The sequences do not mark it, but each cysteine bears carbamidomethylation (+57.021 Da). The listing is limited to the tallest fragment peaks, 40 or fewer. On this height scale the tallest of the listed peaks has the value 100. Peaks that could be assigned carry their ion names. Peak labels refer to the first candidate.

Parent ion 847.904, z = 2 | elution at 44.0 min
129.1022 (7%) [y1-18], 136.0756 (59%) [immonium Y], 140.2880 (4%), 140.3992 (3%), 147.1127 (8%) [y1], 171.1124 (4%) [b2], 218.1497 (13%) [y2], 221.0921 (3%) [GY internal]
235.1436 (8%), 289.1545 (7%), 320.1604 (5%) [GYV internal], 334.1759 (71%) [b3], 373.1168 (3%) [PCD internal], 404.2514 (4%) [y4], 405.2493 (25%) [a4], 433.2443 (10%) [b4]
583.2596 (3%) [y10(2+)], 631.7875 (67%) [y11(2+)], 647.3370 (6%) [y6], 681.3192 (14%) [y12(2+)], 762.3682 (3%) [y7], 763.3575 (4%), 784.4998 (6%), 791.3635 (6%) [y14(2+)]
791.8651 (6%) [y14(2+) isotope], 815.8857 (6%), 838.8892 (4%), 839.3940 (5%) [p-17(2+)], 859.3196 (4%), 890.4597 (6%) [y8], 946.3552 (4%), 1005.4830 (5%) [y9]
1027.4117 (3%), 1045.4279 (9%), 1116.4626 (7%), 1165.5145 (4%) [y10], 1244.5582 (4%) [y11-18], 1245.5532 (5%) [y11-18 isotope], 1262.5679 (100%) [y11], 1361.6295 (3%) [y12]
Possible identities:
1. IGYVPCDKDNESVAK (99%)
Bond coverage: 12 of 14

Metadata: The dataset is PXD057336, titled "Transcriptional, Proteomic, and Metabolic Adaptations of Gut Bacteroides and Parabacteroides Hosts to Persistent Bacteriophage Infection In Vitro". The protease here was trypsin. Instrument: Orbitrap Exploris 480 (fragmentation by HCD).